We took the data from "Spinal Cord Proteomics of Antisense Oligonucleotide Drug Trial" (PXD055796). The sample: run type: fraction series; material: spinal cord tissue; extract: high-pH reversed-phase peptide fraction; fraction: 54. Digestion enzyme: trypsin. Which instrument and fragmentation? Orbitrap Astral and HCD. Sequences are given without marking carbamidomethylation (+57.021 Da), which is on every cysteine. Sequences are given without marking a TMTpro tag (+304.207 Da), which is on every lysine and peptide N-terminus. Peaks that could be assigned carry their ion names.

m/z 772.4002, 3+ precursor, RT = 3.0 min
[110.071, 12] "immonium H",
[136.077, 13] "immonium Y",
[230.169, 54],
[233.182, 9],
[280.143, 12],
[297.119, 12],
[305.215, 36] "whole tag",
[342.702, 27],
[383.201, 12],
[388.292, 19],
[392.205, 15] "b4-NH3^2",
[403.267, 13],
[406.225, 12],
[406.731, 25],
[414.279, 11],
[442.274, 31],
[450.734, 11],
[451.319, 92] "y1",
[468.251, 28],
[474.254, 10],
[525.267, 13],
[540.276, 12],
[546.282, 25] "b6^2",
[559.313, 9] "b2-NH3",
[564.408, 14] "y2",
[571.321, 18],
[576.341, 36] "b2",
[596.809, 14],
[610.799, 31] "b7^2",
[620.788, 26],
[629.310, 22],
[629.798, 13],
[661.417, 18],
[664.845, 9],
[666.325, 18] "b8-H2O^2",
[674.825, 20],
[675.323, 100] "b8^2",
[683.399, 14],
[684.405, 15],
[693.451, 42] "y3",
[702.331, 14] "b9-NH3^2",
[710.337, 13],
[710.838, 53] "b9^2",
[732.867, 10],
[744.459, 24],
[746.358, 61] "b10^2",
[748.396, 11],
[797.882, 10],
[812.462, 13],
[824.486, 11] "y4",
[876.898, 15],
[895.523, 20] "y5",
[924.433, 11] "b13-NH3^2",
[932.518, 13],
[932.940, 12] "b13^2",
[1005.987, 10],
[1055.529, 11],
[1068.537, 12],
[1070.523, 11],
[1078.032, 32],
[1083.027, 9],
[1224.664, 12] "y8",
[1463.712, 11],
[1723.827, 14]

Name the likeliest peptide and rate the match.
RDHSYQEEAAMELK
Confidence in the match: 99%

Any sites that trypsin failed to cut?
1 in total, after R1.

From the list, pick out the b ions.
b2, b6, b7, b8, b9, b10 and b13.